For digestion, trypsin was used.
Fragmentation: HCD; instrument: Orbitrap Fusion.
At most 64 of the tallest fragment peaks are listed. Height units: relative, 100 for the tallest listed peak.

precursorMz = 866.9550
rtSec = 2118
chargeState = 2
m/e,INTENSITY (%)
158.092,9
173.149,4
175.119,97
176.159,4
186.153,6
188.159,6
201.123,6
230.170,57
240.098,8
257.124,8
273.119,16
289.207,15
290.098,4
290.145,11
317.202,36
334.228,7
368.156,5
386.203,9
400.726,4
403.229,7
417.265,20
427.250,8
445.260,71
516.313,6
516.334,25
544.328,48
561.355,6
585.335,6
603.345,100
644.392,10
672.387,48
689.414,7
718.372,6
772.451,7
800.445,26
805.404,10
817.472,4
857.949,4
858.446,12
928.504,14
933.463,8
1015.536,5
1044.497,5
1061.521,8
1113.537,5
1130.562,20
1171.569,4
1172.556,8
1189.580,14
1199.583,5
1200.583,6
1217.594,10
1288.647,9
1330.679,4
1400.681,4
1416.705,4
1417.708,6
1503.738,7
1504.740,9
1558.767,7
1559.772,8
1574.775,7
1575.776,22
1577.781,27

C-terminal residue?
Arginine, i.e. R.

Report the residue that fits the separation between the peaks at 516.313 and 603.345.
gap=87.032; residue=serine (S); residue mass=87.032

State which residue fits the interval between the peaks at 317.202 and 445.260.
The residue mass of glutamine (Q) is 128.059, which matches the gap of 128.058.

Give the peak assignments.
y1-NH3 158.092, y1 175.119, int. SL 201.123, intact tag 230.170, int. QQ 257.124, y2-NH3 273.119, a1 289.207, int. SDS 290.098, y2 290.145, b1 317.202, y3-NH3 386.203, y3 403.229, a2 417.265, b2-H2O 427.250, b2 445.260, y4 516.313, a3 516.334, b3 544.328, y5-H2O 585.335, y5 603.345, a4 644.392, b4 672.387, y6 718.372, a5 772.451, b5 800.445, y7 805.404, prec-H2O^2+ 857.949, prec-NH3^2+ 858.446, b6 928.504, y8 933.463, b7 1015.536, y9-NH3 1044.497, y9 1061.521, b8-NH3 1113.537, b8 1130.562, y10-H2O 1171.569, y10-NH3 1172.556, y10 1189.580, b9-H2O 1199.583, b9-H2O 13C 1200.583, b9 1217.594, y11 1288.647, b10 1330.679, y12 1416.705, y12 13C 1417.708

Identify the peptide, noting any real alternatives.
[+229.1629]-SQVQQQSDSLIDR
Confidence in the match: 0.99

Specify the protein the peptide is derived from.
Muscle-specific protein 300 kDa (Msp300, M9MRD1), residues 11474 to 11486.

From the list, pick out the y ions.
y1, y2, y3, y4, y5, y6, y7, y8, y9, y10, y11 and y12.

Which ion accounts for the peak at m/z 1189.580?
The ion observed at m/z 1189.580 is y10. It represents the last 10 residues (QQQSDSLIDR), charge 1+.

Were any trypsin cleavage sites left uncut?
None.